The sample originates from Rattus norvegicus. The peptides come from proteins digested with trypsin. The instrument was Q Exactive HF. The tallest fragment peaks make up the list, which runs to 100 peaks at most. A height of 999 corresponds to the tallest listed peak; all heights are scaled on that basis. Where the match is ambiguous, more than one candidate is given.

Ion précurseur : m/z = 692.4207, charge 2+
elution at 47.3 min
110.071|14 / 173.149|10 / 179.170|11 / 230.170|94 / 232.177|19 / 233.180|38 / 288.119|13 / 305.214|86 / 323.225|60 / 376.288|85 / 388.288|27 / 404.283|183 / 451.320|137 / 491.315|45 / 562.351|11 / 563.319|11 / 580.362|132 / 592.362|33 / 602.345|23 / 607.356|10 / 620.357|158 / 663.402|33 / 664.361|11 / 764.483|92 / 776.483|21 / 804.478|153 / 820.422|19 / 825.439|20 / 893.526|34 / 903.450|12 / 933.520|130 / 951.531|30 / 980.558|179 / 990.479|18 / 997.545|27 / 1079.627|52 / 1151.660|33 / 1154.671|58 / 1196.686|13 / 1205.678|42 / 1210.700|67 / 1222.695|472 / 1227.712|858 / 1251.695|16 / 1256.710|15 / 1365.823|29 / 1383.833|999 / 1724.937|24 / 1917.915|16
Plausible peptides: {"[TMTpro]-VSEAIEK[TMTpro]": "99%"}
Formula: C49[13C]14H108N10[15N]4O19; Calculated mass: 1382.8266 Da; Share of listed intensity explained: 54%; Cleavages seen: 5 of 6; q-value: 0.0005; Protein's organism: Rattus norvegicus; Measured neutral mass: 1382.827 Da
Annotated peaks: parent at 1383.833, b(1) at 404.283, y(6) at 980.558, b(3) at 620.357, b(5) at 804.478, y(1) at 451.320, y(2) at 580.362, b(6) at 933.520, y(4) at 764.483, cleaved tag at 305.214, a(1) at 376.288, b(2) at 491.315, y(5) at 893.526, a(3) at 592.362, b(3)-18 at 602.345, a(5) at 776.483, int. SEA at 288.119, y(2)-18 at 562.351